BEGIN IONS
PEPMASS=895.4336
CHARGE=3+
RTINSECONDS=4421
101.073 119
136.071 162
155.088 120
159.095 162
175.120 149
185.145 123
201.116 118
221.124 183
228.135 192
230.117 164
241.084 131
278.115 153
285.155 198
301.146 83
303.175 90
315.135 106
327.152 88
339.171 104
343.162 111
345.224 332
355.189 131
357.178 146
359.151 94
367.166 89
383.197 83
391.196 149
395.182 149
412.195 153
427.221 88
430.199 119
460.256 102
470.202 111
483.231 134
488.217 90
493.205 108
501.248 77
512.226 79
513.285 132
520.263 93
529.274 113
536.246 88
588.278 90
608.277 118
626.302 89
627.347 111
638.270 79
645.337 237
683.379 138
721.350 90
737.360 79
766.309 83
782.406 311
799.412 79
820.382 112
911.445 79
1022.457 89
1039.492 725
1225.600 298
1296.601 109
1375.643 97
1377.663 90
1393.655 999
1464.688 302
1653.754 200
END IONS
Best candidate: ATQEVLYNLGMAPAWGAEHGQDAVR
Reliability: 90%
Close rivals: none
Molecular formula: C117H178N34O37S | Theoretical neutral mass: 2683.2813 Da | Mass error: -0.9 ppm | Matched intensity: 45% | Bonds covered: 11 of 24 | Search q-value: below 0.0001 | Protein: Methylenetetrahydrofolate reductase (Cgl2171, Q8NNM2) | Protein's organism: Corynebacterium glutamicum | Observed mass: 2683.279 Da
Ion assignments: 1393.655 (y13), 1039.492 (y10), 345.224 (y3), 1464.688 (y14), 645.337 (y6), 285.155 (int NLG), 159.095 (imm W), 412.195 (int PAWG), 175.120 (y1), 391.196 (int LYN), 357.178 (int QEV), 483.231 (y9-NH3^2), 430.199 (b4), 1296.601 (y12), 460.256 (y4), 1375.643 (y13-H2O), 1022.457 (y10-NH3), 301.146 (b3), 512.226 (b5-NH3), 911.445 (y8)

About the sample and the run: Organism of origin: Corynebacterium glutamicum ATCC 13032. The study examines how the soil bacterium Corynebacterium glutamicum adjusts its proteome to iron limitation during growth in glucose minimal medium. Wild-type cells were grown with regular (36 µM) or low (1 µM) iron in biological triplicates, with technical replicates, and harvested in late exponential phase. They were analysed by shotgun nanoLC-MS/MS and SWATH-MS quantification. Sample details: strain: ATCC 13032; genotype: wild type; material: cells; medium: glucose minimal medium; time: late exponential phase; treatment: regular iron; dose: 36 µM iron. Digestion protease: trypsin. What were the spectra measured on? TripleTOF 6600.